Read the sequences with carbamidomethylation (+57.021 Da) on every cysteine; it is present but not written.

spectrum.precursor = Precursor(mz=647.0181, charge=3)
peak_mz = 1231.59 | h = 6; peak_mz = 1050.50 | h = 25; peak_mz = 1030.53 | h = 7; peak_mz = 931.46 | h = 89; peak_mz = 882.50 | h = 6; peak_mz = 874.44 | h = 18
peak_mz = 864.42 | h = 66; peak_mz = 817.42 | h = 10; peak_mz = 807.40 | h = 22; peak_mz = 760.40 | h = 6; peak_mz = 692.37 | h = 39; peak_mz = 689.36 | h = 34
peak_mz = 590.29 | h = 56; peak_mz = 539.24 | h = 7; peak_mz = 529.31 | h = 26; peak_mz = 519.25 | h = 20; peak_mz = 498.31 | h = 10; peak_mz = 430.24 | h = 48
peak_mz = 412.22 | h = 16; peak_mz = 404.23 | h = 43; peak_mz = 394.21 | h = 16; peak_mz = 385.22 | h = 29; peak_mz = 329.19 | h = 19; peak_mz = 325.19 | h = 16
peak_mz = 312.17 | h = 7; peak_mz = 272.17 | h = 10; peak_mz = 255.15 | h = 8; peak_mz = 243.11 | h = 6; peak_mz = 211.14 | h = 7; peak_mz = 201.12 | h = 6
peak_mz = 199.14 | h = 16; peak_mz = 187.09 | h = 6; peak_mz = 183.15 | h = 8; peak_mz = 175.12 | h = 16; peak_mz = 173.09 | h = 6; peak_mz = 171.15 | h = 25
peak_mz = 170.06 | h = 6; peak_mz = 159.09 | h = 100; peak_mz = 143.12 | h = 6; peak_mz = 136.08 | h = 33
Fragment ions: [(175.12, "y1"), (404.23, "y4"), (519.25, "y5"), (590.29, "y6"), (689.36, "y7"), (760.40, "y8"), (817.42, "y9"), (874.44, "y10"), (931.46, "y11"), (1030.53, "y12"), (1231.59, "y14"), (199.14, "b2"), (385.22, "b3"), (498.31, "b4"), (171.15, "a2"), (183.15, "int. LP-CO"), (211.14, "int. LP"), (243.11, "int. GGGA"), (325.19, "int. PLN"), (412.22, "int. PLNS"), (159.09, "immonium W")]
First choice: VVWLPLNSVGGGAVADTGAR
Estimated confidence: 99%
PTMs: none
Elemental formula: C86H139N25O26
Monoisotopic mass: 1938.0323 Da
From protein: NADH-quinone oxidoreductase (nqo5, A0ABY3Z3B9)
Order taken from the database: P5-L6, N7-S8, T17-A19

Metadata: The sample was taken from Streptomyces rimosus subsp. rimosus. Conditions of this sample: material: cells. The peptides come from proteins digested with trypsin. Mass spectrometer used: Q Exactive HF. Multiply charged fragments may be listed at their singly charged m/z, since the data were charge-deconvoluted.